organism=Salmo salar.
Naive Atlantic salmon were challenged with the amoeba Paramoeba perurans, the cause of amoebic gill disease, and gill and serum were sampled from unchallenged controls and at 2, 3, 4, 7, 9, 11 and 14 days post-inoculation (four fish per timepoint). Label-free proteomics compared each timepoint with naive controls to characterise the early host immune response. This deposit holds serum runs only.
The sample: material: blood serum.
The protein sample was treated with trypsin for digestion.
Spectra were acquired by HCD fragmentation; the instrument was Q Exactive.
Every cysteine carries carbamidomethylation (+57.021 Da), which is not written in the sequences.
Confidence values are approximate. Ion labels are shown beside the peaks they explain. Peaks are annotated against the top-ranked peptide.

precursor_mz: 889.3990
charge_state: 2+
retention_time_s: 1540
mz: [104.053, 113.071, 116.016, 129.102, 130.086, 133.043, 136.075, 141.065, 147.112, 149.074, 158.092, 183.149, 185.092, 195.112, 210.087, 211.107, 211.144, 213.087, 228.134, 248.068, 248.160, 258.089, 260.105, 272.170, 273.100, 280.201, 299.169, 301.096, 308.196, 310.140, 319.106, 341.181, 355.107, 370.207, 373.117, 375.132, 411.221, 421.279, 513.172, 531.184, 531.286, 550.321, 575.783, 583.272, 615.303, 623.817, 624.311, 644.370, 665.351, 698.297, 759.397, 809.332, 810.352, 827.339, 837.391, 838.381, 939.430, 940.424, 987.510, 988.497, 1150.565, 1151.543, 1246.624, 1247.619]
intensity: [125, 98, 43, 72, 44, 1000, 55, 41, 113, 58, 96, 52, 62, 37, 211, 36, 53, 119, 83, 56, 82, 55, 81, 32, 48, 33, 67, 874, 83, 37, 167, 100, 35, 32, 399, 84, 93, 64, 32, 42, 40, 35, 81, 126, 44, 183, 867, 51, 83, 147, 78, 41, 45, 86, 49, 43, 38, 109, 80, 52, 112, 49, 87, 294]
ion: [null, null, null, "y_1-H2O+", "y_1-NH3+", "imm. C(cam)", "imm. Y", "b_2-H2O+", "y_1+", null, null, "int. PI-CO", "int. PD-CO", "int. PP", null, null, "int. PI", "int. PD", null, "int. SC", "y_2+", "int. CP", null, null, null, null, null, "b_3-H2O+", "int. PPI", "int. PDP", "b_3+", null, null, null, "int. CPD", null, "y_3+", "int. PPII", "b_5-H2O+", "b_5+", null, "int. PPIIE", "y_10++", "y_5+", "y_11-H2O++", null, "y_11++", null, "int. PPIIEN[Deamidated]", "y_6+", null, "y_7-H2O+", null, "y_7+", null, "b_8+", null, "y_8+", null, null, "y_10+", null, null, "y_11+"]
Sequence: ASCPDPPIIEN[Deamidated]GDYTK (confidence 99%)
PTMs: deamidation on N11 | Elemental formula: C76H116N18O29S | Calculated mass: 1776.7876 Da | Matched intensity: 74% | Bonds covered: 10 of 15 | Source protein: Complement factor H (LOC106595673, A0ABM3CBC1) | Neutral mass: 1776.783 Da | Stretches of unproven order: A1-C3, P4-D5, P7-I8, G12-D13